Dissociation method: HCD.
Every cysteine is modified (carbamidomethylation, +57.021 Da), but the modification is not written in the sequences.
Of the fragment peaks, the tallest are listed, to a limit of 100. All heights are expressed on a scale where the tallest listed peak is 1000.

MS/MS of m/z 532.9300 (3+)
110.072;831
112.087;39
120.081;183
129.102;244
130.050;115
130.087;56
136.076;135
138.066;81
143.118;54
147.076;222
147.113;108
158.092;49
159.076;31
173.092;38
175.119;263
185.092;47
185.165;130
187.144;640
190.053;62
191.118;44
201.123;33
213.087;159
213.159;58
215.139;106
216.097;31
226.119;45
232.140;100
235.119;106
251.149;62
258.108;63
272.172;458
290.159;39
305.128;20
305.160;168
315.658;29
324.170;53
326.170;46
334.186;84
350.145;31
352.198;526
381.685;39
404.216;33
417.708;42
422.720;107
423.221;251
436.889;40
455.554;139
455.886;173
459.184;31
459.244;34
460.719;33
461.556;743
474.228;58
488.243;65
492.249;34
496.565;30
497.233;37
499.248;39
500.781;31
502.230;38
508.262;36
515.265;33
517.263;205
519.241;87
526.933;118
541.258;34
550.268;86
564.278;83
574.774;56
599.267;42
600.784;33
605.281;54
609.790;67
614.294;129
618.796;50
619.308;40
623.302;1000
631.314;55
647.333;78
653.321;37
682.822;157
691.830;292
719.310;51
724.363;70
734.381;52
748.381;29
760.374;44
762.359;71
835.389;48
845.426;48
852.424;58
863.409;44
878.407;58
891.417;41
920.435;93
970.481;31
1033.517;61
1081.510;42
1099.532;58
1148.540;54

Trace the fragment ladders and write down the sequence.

The neutral mass is 1595.768 Da for the 3+ precursor at m/z 532.9300.

Starting from water plus a proton (19.018), the y series reads from the C-terminus:
y1 147.076: +128.058 = Q
y3 404.216: +257.140 = a mass that would fit E + K, or R + T
y4 519.241: +115.025 = D
y5 647.333: +128.092 = K
y6 762.359: +115.026 = D
y7 863.409: +101.050 = T
y8 920.435: +57.026 = G
y9 1033.517: +113.082 = L/I
y10 1148.540: +115.023 = D
Beyond the last y ion, up to the whole peptide (MH+): 448.24 = unidentified residues

b ions, from the N-terminus, starting at a proton (1.007):
b2 215.139: +214.132 = a mass that would fit L/I + T
b3 352.198: +137.059 = H
b5 564.278: +212.080 = a mass that would fit D + P
b7 734.381: +170.103 = a mass that would fit A + V, or G + L/I

b 352.198 plus y 1148.540 differs from the neutral mass plus two protons by 97.04 = P

So far the sequence reads <gap 214.132>HPDLGTDKD<gap 257.140>Q, with masses in place of the unread parts. Leu and Ile weigh the same, so both are written L.

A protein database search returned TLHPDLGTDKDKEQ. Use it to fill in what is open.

214.132 = TL (calculated 214.132)
257.140 = KE (calculated 257.138)
Calculated mass 1595.779 Da; observed 1595.768 Da.

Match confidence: good
Assignments: imm(H) = 110.07 | y1-NH3 = 130.05 | y1 = 147.08 | int. GT = 159.08 | int. PD-CO = 185.09 | a2 = 187.14 | int. PD = 213.09 | b2 = 215.14 | int. HP = 235.12 | int. LH = 251.15 | y2-H2O = 258.11 | y5-NH3^2+ = 315.66 | y5^2+ = 324.17 | int. PDL = 326.17 | b3-H2O = 334.19 | int. HPD = 350.15 | b3 = 352.20 | y6^2+ = 381.69 | y3 = 404.22 | y8^2+ = 460.72 | y12^3+ = 461.56 | y13^3+ = 499.25 | y9-H2O^2+ = 508.26 | y9^2+ = 517.26 | y4 = 519.24 | p-H2O^3+ = 526.93 | b5 = 564.28 | y10^2+ = 574.77 | int. PDLGTD = 599.27 | y11-H2O^2+ = 614.29 | y11^2+ = 623.30 | y5 = 647.33 | y12-H2O^2+ = 682.82 | y12^2+ = 691.83 | b7 = 734.38 | y6 = 762.36 | y7 = 863.41 | y8 = 920.44 | y9 = 1033.52 | y10 = 1148.54